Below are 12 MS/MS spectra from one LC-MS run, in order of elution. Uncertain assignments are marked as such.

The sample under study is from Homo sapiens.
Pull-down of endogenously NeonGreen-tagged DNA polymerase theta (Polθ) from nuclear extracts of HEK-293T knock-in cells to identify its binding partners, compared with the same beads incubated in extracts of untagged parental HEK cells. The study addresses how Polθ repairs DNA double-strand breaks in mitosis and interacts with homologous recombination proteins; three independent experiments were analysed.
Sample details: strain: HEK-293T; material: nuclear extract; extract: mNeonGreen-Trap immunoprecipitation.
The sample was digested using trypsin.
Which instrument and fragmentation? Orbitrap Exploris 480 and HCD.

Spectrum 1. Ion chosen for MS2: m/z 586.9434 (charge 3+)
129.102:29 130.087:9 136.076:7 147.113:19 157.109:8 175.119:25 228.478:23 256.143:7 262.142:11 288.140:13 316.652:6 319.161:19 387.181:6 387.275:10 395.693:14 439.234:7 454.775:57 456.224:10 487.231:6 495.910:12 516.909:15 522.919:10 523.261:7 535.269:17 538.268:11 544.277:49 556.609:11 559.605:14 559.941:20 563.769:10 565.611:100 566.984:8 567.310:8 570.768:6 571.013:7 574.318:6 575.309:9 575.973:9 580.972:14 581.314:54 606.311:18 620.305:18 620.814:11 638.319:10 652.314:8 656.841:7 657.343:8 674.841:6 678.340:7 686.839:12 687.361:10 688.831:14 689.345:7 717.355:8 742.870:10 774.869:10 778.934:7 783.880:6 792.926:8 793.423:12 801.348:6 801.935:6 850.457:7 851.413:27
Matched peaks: 147.11 (y1); 262.14 (y2); 319.16 (y3); 456.22 (y4); 387.18 (y7^2); 288.14 (b4^2); 316.65 (b5^2); 652.31 (b11^2); 129.10 (y1-H2O); 130.09 (y1-NH3); 801.35 (b6-NH3); 565.61 (parent-CH4SO^3)
Candidate: M(+15.99)RRDGWPAM(+15.99)GIHGDK
How sure: 0.90
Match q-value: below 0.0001
Protein match: Probable ATP-dependent RNA helicase DDX5 (DDX5, P17844)

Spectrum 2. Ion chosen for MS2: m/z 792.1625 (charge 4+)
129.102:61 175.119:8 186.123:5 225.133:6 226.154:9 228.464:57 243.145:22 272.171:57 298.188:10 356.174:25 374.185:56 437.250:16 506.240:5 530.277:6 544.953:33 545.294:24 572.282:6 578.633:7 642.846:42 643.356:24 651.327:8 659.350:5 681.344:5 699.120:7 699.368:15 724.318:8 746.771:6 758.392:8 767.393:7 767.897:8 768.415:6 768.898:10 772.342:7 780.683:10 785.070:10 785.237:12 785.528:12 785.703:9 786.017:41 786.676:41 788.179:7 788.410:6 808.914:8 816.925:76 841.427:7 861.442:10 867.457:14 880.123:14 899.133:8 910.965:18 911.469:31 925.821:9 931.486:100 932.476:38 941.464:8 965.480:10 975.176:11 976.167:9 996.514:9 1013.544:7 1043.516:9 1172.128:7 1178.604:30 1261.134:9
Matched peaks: 175.12 (y1); 272.17 (y2); 572.28 (y6); 530.28 (y10^2); 642.85 (y12^2); 816.93 (y16^2); 544.95 (y16^3); 867.46 (y17^2); 578.63 (y17^3); 910.97 (y18^2); 1178.60 (y25^2); 880.12 (y28^3); 899.13 (y29^3); 931.49 (y30^3); 975.18 (y31^3); 243.15 (b3); 374.19 (b4); 767.39 (b18^2); 941.46 (b22^2); 965.48 (b32^3); 225.13 (b3-H2O); 356.17 (b4-H2O); 758.39 (b18-H2O^2); 932.48 (b22-H2O^2); 186.12 (int. GK); 226.15 (int. PK); 437.25 (int. PGGPK); 545.29 (int. PPHRG); 767.90 (b18^2+i); 911.47 (y18^2+i)
Candidate: GGKMPGGPKPGGGPGLSTPGGHPKPPHRGGGEPR
How sure: 0.90
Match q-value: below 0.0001
Protein match: Splicing factor, proline- and glutamine-rich (SFPQ, P23246)

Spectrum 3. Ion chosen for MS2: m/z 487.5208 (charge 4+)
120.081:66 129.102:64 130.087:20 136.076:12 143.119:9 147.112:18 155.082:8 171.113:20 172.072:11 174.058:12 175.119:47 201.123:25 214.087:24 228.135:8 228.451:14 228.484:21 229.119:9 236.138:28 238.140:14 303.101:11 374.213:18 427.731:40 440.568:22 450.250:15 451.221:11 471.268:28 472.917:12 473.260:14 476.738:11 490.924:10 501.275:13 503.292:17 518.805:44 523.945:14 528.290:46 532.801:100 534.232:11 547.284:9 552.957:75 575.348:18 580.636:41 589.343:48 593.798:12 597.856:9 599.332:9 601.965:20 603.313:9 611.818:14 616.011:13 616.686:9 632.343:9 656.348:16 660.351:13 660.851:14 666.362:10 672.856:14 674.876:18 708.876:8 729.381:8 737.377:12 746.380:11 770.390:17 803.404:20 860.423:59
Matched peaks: 175.12 (y1); 374.21 (y4); 471.27 (y5); 236.14 (y5^2); 528.29 (y6); 599.33 (y7); 656.35 (y8); 770.39 (y9); 427.73 (b9^2); 532.80 (b11^2); 589.34 (b12^2); 674.88 (b14^2); 450.25 (b14^3); 666.36 (b14-NH3^2); 172.07 (int. GGG)
Candidate: RTARPGGGTPLLNGAGPGAAR
How sure: 0.90
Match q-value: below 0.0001
Protein match: H(+)/Cl(-) exchange transporter 7 (CLCN7, P51798)

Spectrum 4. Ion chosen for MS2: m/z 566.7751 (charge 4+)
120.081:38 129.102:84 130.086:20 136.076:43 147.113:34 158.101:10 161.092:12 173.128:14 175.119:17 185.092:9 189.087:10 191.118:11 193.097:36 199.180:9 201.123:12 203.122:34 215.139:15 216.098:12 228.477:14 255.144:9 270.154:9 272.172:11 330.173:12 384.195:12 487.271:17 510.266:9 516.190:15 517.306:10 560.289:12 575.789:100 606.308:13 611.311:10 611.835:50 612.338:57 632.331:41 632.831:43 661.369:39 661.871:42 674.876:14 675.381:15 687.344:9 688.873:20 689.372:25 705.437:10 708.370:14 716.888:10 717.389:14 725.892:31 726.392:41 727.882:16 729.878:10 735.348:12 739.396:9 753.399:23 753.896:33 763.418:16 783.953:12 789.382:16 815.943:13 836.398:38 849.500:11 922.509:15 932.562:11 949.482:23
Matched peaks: 147.11 (y1); 606.31 (y5); 735.35 (y6); 836.40 (y7); 949.48 (y8); 789.38 (y14^2); 487.27 (b4); 129.10 (y1-H2O); 130.09 (y1-NH3); 203.12 (a2)
Candidate: MVKQPCPSESDIITEEDKSK
How sure: 0.90
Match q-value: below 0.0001
Protein match: PC4 and SFRS1-interacting protein (PSIP1, O75475)

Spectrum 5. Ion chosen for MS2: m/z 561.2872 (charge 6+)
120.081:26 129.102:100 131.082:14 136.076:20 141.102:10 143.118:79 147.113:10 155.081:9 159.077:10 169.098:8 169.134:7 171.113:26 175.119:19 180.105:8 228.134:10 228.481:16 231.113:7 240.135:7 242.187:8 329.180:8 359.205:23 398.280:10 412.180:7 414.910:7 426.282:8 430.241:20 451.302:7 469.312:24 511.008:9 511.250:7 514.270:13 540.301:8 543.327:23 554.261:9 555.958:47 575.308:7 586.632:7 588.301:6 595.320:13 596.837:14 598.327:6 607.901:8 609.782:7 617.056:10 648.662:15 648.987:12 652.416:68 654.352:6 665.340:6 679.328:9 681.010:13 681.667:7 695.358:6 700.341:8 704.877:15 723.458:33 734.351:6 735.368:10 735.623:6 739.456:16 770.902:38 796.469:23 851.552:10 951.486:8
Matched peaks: 175.12 (y1); 359.21 (y3); 180.11 (y3^2); 430.24 (y4); 543.33 (y5); 796.47 (y8); 770.90 (y15^2); 514.27 (y15^3); 171.11 (b2); 228.13 (b3); 329.18 (b4); 143.12 (a2); 240.14 (int. PAA)
Candidate: GLGTPPAAMMSHLNGLHHPGHTQSHGPVLAPSR
How sure: 0.90
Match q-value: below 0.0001
Protein match: One cut domain family member 2 (ONECUT2, O95948)

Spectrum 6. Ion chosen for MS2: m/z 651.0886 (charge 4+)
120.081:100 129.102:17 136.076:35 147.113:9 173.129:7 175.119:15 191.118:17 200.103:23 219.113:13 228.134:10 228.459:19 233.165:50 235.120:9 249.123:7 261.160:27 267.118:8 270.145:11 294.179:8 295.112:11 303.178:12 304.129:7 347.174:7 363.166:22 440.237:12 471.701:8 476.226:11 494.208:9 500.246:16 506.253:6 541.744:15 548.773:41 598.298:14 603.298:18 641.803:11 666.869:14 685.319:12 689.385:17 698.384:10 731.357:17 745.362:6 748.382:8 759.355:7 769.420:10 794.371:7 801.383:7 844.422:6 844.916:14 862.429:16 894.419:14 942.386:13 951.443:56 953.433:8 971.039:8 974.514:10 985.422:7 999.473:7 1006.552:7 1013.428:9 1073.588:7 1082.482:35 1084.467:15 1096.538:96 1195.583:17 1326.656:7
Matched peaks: 147.11 (y1); 294.18 (y2); 666.87 (y11^2); 698.38 (b6); 769.42 (b7); 129.10 (y1-H2O); 844.42 (y14-NH3^2); 191.12 (b3-H2O^2); 440.24 (b8-H2O^2); 120.08 (imm. F)
Candidate: ERLPTTAQQEDPEKIQVQLCFK
How sure: 0.60
Competing matches: none of these, 0.40
Probable second peptide in the scan: IFAQYMVPHNLETTER (3+), giving 175.12 (y1); 261.16 (b2); 748.38 (y6); 862.43 (y7); 1096.54 (y9); 1326.66 (y11)

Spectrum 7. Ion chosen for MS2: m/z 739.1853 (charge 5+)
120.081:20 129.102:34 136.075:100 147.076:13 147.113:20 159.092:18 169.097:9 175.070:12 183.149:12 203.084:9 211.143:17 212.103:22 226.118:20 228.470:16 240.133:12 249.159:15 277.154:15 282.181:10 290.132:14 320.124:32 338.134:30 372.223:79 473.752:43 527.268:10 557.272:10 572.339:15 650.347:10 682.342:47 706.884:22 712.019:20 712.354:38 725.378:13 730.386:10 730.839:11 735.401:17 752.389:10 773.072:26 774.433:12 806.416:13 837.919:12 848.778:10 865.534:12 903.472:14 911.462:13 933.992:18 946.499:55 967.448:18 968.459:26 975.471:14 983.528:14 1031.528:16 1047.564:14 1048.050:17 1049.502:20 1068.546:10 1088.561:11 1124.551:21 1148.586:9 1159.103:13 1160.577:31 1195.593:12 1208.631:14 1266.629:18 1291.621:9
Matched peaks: 147.11 (y1); 372.22 (y3); 572.34 (y5); 735.40 (y6); 946.50 (y8); 473.75 (y8^2); 1049.50 (y9); 1148.59 (y10); 1195.59 (y21^2); 175.07 (b2); 338.13 (b3); 1159.10 (b22^2); 773.07 (b22^3); 1208.63 (b23^2); 848.78 (b24^3); 129.10 (y1-H2O); 320.12 (b3-H2O); 147.08 (a2); 183.15 (int. IP-CO); 203.08 (int. VC); 211.14 (int. IP); 212.10 (int. PN); 226.12 (int. PQ); 249.16 (int. YI-CO); 277.15 (int. YI); 136.08 (imm. Y)
Candidate: SSYIAASTAKPPKEILKEADTDVQVCPNYSIPQK
How sure: 0.90
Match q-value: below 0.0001
Protein match: tRNA (guanine(27)-N(2))-dimethyltransferase (TRMT1L, Q7Z2T5)

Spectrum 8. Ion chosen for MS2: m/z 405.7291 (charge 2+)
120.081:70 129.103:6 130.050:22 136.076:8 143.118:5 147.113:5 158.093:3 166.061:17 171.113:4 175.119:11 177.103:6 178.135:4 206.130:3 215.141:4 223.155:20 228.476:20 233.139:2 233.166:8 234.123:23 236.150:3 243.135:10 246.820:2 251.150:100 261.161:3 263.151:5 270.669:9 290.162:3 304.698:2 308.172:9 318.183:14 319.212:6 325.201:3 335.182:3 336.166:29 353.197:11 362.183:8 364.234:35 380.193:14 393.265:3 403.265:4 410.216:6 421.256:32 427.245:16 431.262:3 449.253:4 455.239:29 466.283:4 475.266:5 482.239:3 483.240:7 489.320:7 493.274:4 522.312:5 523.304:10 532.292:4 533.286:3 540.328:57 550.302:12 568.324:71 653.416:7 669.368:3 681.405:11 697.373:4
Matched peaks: 147.11 (y1); 261.16 (y2); 318.18 (y3); 697.37 (y6); 251.15 (b2); 364.23 (b3); 493.27 (b4); 550.30 (b5); 129.10 (y1-H2O); 233.14 (b2-H2O); 475.27 (b4-H2O); 532.29 (b5-H2O); 223.16 (a2); 362.18 (int. HLE-H2O); 380.19 (int. HLE)
Candidate: LHLEGNK
How sure: 0.75
Competing matches: none of these, 0.25

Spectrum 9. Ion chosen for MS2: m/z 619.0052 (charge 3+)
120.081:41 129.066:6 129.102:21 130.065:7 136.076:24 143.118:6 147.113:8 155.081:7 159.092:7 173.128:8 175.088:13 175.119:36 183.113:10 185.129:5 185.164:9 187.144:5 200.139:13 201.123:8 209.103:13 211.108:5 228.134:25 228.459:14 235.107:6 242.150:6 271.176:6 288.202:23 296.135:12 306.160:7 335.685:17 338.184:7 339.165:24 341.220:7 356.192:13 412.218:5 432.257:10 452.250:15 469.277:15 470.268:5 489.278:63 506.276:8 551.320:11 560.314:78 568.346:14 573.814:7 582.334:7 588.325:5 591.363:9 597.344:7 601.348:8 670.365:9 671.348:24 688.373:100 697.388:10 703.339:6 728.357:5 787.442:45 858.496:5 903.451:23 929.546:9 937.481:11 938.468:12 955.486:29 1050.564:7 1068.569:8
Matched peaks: no ion series assigned
Candidate: unknown

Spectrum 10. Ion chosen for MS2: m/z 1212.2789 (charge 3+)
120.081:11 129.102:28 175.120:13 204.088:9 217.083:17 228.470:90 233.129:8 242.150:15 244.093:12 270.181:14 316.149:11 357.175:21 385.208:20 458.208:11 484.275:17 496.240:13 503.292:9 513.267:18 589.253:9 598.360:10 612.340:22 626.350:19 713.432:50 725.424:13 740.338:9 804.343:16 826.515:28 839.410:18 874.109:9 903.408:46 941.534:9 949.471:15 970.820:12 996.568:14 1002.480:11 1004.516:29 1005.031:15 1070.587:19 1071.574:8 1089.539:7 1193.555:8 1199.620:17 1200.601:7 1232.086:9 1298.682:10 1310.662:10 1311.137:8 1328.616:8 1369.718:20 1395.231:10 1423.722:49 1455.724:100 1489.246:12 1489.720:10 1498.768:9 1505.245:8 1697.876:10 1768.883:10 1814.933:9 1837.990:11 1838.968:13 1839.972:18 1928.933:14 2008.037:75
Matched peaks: 175.12 (y1); 503.29 (y4); 713.43 (y6); 826.52 (y7); 941.53 (y8); 1070.59 (y9); 1199.62 (y10); 1298.68 (y11); 1369.72 (y12); 1498.77 (y13); 1697.88 (y15); 1768.88 (y16); 1839.97 (y17); 2008.04 (y19); 1004.52 (y19^2); 1455.72 (y29^2); 1505.25 (y30^2); 242.15 (b2); 357.18 (b3); 513.27 (b5); 626.35 (b6); 725.42 (b7); 598.36 (y5-H2O); 1423.72 (y29-CH4SO^2); 496.24 (b5-NH3); 244.09 (int. QD); 270.18 (int. VGL); 385.21 (int. DVGL)
Candidate: IQDVGLVPMGGVM(+15.99)SGAVPAAAAQEAVEEDIPIAKER
How sure: 0.55
Competing matches: IQDVGLVPM(+15.99)GGVMSGAVPAAAAQEAVEEDIPIAKER, 0.35
The doubt is over which residue is modified.
Protein match: Large ribosomal subunit protein bL12m (MRPL12, P52815)

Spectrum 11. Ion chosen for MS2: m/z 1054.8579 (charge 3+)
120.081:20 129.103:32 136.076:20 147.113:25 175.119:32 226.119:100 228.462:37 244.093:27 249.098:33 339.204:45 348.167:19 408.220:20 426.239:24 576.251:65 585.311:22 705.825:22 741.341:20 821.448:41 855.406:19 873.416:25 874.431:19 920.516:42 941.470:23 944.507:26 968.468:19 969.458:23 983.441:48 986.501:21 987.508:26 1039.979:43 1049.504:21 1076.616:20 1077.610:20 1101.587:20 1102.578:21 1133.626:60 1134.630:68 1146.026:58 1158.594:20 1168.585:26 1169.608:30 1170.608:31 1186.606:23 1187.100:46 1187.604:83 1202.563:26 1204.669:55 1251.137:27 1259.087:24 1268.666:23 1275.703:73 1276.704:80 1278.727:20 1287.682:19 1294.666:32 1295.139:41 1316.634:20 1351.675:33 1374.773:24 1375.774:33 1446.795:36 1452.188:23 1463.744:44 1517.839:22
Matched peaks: 147.11 (y1); 983.44 (b16^2); 1039.98 (b17^2); 1146.03 (b19^2); 1202.56 (b20^2); 1452.19 (b25^2); 129.10 (y1-H2O); 821.45 (y15-H2O^2); 120.08 (imm. F); 136.08 (imm. Y)
Candidate: (-17.03)-QTMERERQQFEGYGLEIPDILNASNLK
How sure: 0.90
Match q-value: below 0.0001
Protein match: Translation machinery-associated protein 16 (TMA16, Q96EY4)

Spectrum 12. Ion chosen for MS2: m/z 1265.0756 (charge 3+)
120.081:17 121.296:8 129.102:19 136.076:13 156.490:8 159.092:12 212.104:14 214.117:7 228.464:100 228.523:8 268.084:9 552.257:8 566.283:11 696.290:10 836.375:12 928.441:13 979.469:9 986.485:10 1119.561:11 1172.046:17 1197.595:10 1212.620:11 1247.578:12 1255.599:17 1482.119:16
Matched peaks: no ion series assigned
Candidate: none found